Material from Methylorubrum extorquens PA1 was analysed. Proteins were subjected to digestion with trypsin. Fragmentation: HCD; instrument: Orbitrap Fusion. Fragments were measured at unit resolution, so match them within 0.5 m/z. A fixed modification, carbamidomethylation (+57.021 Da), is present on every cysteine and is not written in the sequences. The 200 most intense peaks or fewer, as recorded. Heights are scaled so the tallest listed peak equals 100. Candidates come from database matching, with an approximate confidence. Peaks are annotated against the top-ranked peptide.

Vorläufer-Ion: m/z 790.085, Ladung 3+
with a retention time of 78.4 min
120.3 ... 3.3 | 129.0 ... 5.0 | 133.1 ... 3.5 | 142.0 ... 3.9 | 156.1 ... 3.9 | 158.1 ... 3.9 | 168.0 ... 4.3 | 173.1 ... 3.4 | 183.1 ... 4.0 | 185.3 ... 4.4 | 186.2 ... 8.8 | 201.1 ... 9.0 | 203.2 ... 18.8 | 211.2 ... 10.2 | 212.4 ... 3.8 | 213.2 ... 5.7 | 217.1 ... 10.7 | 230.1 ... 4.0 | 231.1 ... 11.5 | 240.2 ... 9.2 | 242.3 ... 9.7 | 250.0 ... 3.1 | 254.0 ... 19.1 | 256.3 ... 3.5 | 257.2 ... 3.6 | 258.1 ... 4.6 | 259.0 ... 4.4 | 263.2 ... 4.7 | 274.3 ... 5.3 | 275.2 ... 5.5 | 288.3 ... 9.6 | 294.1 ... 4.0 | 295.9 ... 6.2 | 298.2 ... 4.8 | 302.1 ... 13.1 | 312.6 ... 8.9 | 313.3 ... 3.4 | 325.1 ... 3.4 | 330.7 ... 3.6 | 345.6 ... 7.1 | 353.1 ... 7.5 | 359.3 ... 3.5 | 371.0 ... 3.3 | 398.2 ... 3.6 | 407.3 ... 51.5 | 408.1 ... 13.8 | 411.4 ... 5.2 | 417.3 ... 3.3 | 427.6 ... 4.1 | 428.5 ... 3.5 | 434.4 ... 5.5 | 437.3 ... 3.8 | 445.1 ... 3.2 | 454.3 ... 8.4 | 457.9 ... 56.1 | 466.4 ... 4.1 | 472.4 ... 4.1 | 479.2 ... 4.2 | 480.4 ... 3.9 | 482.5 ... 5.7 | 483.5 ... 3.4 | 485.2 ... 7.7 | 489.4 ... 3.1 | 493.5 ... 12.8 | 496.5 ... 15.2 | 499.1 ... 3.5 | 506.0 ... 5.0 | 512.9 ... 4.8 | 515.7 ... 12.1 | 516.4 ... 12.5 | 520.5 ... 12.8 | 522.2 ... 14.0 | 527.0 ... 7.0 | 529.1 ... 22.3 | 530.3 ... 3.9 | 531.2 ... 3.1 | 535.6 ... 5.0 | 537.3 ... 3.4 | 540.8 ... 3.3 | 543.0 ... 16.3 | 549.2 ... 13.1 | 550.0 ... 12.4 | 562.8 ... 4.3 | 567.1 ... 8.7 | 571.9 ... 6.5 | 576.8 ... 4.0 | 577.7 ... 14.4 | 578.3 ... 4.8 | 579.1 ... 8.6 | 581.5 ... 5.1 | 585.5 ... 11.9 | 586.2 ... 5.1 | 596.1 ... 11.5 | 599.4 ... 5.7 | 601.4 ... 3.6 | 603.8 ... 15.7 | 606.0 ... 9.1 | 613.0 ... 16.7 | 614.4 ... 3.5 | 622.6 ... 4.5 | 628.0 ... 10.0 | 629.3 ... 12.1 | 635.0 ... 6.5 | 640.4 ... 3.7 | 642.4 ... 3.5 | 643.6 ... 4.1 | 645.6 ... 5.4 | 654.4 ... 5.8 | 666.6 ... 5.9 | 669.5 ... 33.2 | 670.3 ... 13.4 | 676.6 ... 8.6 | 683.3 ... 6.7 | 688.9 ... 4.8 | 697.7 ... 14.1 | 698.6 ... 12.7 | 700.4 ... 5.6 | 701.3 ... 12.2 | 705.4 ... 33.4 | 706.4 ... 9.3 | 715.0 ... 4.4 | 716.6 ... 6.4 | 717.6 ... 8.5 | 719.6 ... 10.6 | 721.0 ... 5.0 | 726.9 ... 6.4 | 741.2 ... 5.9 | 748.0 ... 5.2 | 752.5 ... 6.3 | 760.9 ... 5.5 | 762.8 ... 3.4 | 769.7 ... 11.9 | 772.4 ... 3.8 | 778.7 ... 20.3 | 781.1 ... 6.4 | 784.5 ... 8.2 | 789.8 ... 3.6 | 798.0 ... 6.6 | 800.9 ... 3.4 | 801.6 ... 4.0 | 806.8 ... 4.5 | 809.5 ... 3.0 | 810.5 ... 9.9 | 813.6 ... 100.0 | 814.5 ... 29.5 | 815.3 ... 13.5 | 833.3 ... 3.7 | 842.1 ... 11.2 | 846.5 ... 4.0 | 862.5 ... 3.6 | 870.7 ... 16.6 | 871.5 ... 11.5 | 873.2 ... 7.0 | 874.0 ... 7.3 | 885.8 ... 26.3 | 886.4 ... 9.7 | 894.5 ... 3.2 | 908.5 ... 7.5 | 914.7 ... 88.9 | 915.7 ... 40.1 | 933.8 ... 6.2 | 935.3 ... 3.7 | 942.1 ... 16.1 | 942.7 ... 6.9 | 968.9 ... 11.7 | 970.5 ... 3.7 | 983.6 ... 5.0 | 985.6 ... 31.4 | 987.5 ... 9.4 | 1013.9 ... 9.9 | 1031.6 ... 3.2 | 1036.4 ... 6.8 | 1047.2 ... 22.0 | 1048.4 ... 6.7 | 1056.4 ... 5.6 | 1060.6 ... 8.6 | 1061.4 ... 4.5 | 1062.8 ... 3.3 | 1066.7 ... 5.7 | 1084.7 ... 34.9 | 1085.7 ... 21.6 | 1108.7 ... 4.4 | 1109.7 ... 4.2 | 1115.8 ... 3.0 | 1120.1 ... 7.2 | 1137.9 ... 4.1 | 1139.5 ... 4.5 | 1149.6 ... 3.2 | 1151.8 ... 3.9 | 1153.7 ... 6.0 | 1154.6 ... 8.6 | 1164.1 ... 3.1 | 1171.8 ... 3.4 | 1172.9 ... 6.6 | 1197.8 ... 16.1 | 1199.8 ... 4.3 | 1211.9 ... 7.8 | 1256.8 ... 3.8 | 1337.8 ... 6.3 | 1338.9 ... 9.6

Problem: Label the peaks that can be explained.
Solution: 203.2 is a2, 407.3 is y7²⁺, 457.9 is y8²⁺, 493.5 is b9²⁺, 516.4 is b5 or y4, 543.0 is b10²⁺, 628.0 is b12²⁺, 645.6 is y5, 669.5 is b13-H2O²⁺, 716.6 is y6, 769.7 is b15-H2O²⁺, 778.7 is b15²⁺, 813.6 is y7, 814.5 is y7 M+1, 914.7 is y8, 915.7 is y8 M+1, 985.6 is b9, 1084.7 is b10, 1085.7 is b10 M+1, 1171.8 is y11, 1197.8 is b11

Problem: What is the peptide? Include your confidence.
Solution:
* MVAITHMSNVLGTVTPAEEIVR | 0.99